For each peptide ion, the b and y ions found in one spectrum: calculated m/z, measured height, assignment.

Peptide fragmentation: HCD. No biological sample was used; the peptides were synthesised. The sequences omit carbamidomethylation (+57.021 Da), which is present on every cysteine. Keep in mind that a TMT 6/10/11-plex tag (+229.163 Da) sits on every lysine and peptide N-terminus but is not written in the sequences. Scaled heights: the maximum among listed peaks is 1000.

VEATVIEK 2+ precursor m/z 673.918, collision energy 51
(329.239, 680) [b1]
(376.276, 290) [y1]
(458.281, 1000) [b2]
(505.318, 150) [y2]
(529.318, 640) [b3]
(618.402, 80) [y3]
(630.366, 440) [b4]
(717.471, 20) [y4]
(729.434, 60) [b5]

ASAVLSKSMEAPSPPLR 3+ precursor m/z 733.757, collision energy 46
(175.119, 630) [y1]
(193.132, 10) [y3(2+)]
(288.203, 30) [y2]
(301.207, 470) [b1]
(385.256, 80) [y3]
(388.239, 710) [b2]
(459.276, 1000) [b3]
(482.309, 280) [y4]
(558.345, 700) [b4]
(569.341, 40) [y5]
(601.879, 120) [b8(2+)]
(666.393, 110) [y6]
(667.399, 80) [b9(2+)]
(671.429, 240) [b5]
(731.921, 90) [b10(2+)]
(737.430, 170) [y7]
(758.461, 120) [b6]
(866.473, 40) [y8]
(997.514, 20) [y9]
(1084.546, 40) [y10]

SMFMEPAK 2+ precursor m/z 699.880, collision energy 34
(317.202, 330) [b1]
(376.276, 370) [y1]
(447.313, 60) [y2]
(448.243, 320) [b2]
(544.366, 1000) [y3]
(595.311, 310) [b3]
(673.408, 170) [y4]
(726.352, 210) [b4]
(804.449, 120) [y5]
(855.394, 350) [b5]
(951.517, 90) [y6]
(1023.484, 30) [b7]
(1082.558, 50) [y7]

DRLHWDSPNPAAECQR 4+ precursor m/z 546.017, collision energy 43
(175.119, 160) [y1]
(251.153, 20) [b2(2+)]
(303.178, 50) [y2]
(345.197, 50) [b1]
(351.521, 70) [b6(3+)]
(376.224, 140) [b4(2+)]
(380.531, 70) [b7(3+)]
(412.882, 30) [b8(3+)]
(416.193, 50) [y7(2+)]
(463.208, 180) [y3]
(469.264, 80) [b5(2+)]
(483.247, 10) [b10(3+)]
(501.298, 20) [b2]
(526.777, 1000) [b6(2+)]
(570.293, 520) [b7(2+)]
(592.251, 150) [y4]
(614.382, 20) [b3]
(618.820, 70) [b8(2+)]
(663.288, 600) [y5]
(675.841, 660) [b9(2+)]
(734.325, 190) [y6]
(751.441, 30) [b4]
(831.378, 130) [y7]
(1052.547, 20) [b6]

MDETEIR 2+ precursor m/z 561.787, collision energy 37
(175.119, 530) [y1]
(288.203, 1000) [y2]
(361.211, 90) [b1]
(417.246, 20) [y3]
(476.238, 320) [b2]
(518.293, 140) [y4]
(605.280, 240) [b3]
(647.336, 260) [y5]
(706.328, 250) [b4]
(762.363, 100) [y6]
(835.370, 700) [b5]
(948.455, 100) [b6]

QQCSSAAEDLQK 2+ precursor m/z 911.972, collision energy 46
(358.229, 1000) [b1]
(376.276, 550) [y1]
(486.287, 410) [b2]
(504.334, 250) [y2]
(617.418, 280) [y3]
(646.318, 260) [b3]
(732.445, 100) [y4]
(733.350, 200) [b4]
(820.382, 300) [b5]
(861.488, 40) [y5]
(891.419, 200) [b6]
(932.525, 50) [y6]
(962.456, 90) [b7]
(1003.562, 40) [y7]
(1090.594, 20) [y8]
(1091.499, 60) [b8]
(1206.526, 170) [b9]

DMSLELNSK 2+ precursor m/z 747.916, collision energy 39
(345.197, 520) [b1]
(376.276, 310) [y1]
(463.308, 1000) [y2]
(476.238, 200) [b2]
(563.270, 370) [b3]
(577.351, 240) [y3]
(676.354, 240) [b4]
(690.435, 250) [y4]
(805.396, 520) [b5]
(819.477, 160) [y5]
(918.480, 190) [b6]
(932.561, 90) [y6]
(1019.593, 100) [y7]
(1032.523, 380) [b7]
(1119.555, 80) [b8]
(1150.634, 120) [y8]

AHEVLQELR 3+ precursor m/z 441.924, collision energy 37
(175.119, 300) [y1]
(219.637, 460) [b2(2+)]
(284.158, 650) [b3(2+)]
(288.203, 430) [y2]
(301.207, 450) [b1]
(333.692, 150) [b4(2+)]
(390.234, 20) [b5(2+)]
(417.246, 150) [y3]
(438.266, 1000) [b2]
(545.304, 400) [y4]
(567.309, 570) [b3]
(658.388, 480) [y5]
(666.377, 110) [b4]
(757.457, 130) [y6]
(779.461, 20) [b5]
(886.499, 30) [y7]

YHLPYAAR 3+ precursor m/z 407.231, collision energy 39
(175.119, 370) [y1]
(246.156, 40) [y2]
(265.650, 100) [b2(2+)]
(289.158, 90) [y5(2+)]
(317.193, 270) [y3]
(393.234, 1000) [b1]
(480.257, 550) [y4]
(530.292, 760) [b2]
(577.309, 610) [y5]
(643.377, 50) [b3]
(690.393, 30) [y6]

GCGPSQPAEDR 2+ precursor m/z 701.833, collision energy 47
(175.119, 1000) [y1]
(287.192, 220) [b1]
(290.146, 320) [y2]
(447.222, 220) [b2]
(504.244, 510) [b3]
(587.278, 230) [y5]
(688.329, 210) [b5]
(816.387, 290) [b6]
(899.422, 50) [y8]
(956.443, 60) [y9]